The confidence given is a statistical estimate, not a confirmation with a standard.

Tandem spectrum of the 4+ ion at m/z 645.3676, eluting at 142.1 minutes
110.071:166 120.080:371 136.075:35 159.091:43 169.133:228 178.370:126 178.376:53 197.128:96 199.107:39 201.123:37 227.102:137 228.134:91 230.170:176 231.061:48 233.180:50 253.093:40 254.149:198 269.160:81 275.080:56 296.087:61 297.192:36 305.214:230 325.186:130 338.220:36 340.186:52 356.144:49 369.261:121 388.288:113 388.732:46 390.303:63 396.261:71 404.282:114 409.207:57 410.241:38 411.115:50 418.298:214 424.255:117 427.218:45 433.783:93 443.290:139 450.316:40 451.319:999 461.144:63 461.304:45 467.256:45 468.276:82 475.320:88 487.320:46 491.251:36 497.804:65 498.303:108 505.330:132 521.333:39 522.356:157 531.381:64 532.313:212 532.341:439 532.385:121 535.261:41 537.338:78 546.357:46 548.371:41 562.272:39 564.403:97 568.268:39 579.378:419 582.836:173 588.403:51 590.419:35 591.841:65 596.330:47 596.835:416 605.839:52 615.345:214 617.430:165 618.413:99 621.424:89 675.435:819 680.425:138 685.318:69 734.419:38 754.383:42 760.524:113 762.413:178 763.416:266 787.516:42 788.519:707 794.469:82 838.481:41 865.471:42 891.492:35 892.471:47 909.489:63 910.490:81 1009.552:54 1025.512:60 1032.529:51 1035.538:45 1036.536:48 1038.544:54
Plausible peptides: {"(+304.21)-ISLGLPVGAVINC(+57.02)ADNTGAK(+304.21)": "high"}
Protein: Large ribosomal subunit protein uL14 (Rpl23, P62830) | Protein positions: 16-35 | Protein's organism: Mus musculus | Precursor neutral mass: 2577.441 Da
Assignments:
ion	m/z
internal VGA	228.13
internal PVG	254.15
tag ion	305.21
internal PVGA	325.19
y5-H2O++	388.73
a1	390.30
b1	418.30
internal PVGAV	424.26
y1	451.32
internal NC(+57.02)AD	461.14
b2-H2O	487.32
b2	505.33
y2	522.36
internal PVGAVI	537.34
y8-NH3++	562.27
y3	579.38
a3	590.42
b3	618.41
b4	675.44
y4	680.43
a5	760.52
b5	788.52
y5	794.47
y6-H2O	891.49
y6-NH3	892.47
y6	909.49

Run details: Sample: Mus musculus. Conditions of this sample: material: pancreas tissue; extract: phosphopeptide enrichment (Fe-NTA). Enzymatic digestion was performed using trypsin. For these measurements the instrument was Orbitrap Fusion Lumos and fragmentation was done by HCD.